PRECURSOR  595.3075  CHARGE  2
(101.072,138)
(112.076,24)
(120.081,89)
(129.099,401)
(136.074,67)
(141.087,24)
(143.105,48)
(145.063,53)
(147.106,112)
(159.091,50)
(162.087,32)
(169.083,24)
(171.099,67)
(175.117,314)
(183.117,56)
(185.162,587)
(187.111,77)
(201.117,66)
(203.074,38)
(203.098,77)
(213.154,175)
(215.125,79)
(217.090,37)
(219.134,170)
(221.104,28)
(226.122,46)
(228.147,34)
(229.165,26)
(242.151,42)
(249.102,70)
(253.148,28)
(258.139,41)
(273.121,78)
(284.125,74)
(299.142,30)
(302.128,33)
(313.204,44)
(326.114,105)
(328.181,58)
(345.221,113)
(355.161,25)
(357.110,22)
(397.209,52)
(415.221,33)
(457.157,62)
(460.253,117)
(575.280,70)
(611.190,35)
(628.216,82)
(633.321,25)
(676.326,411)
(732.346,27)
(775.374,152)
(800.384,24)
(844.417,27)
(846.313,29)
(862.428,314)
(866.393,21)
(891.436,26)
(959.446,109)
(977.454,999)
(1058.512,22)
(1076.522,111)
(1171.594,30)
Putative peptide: LVDSVTDDAVR
Chance of being right: 99%
Modified residues: none
Calculated mass: 1188.5986 Da
Mass error: +1.5 ppm
Precursor neutral mass: 1188.600 Da
Stretches of unproven order: A9-V10
Fragment annotation: 175.117 is y1; 345.221 is y3; 460.253 is y4; 575.280 is y5; 676.326 is y6; 862.428 is y8; 977.454 is y9; 1076.522 is y10; 328.181 is b3; 415.221 is b4; 844.417 is y8-H2O; 959.446 is y9-H2O; 1058.512 is y10-H2O; 397.209 is b4-H2O; 185.162 is a2

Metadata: The peptides come from proteins digested with trypsin.